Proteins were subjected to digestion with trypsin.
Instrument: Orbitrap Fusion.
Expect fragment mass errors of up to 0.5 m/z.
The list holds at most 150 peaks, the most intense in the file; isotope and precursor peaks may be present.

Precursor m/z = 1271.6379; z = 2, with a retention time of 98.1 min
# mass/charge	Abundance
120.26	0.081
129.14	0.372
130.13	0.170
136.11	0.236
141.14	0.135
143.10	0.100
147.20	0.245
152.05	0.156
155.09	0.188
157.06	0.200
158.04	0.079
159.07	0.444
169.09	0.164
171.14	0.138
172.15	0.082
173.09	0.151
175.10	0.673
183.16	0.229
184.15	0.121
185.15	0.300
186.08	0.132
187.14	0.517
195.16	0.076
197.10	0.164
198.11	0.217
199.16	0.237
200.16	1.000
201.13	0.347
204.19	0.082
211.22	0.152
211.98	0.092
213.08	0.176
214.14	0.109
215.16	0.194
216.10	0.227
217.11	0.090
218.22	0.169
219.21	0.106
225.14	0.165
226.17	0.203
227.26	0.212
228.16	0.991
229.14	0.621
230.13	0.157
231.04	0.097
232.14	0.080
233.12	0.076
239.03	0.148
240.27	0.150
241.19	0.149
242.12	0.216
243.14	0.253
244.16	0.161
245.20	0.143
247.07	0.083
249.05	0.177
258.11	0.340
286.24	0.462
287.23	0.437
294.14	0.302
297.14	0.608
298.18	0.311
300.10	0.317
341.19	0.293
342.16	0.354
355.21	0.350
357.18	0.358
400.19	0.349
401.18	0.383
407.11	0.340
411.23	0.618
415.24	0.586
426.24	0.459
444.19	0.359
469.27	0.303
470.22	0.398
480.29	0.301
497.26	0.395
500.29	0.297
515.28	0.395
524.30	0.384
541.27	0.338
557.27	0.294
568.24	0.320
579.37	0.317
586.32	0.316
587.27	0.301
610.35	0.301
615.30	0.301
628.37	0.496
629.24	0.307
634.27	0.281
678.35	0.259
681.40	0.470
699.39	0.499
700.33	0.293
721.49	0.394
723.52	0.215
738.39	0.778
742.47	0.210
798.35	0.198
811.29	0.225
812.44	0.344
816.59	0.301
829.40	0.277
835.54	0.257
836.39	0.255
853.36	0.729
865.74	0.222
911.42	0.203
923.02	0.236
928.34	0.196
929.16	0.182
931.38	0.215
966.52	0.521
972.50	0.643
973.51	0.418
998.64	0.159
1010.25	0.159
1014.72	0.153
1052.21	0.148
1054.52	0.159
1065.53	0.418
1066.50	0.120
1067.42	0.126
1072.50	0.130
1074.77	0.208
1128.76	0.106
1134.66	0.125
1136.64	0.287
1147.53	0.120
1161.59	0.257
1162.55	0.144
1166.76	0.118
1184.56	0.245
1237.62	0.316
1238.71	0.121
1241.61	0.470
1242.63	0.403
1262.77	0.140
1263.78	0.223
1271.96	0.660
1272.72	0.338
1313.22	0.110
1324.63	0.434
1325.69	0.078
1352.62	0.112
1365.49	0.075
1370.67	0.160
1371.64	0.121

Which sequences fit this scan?
* ASGALDLALVFNEGPDHNAAGVFTR, 99%

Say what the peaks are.
141.14 = b2-H2O; 159.07 = b2; 175.10 = y1; 198.11 = b3-H2O; 216.10 = b3; 400.19 = b5; 497.26 = b6-H2O; 515.28 = b6; 579.37 = y5; 610.35 = b7-H2O; 628.37 = b7; 681.40 = b8-H2O; 699.39 = b8; 700.33 = b8 13C; 721.49 = y7; 812.44 = b9; 816.59 = y15++; 835.54 = y8; 911.42 = b10 or b18++; 972.50 = y9; 973.51 = y9 13C; 1014.72 = y19++; 1128.76 = y21++; 1184.56 = y11; 1241.61 = y12; 1242.63 = y12 13C; 1262.77 = parent-H2O++; 1352.62 = y13-H2O; 1370.67 = y13; 1371.64 = y13 13C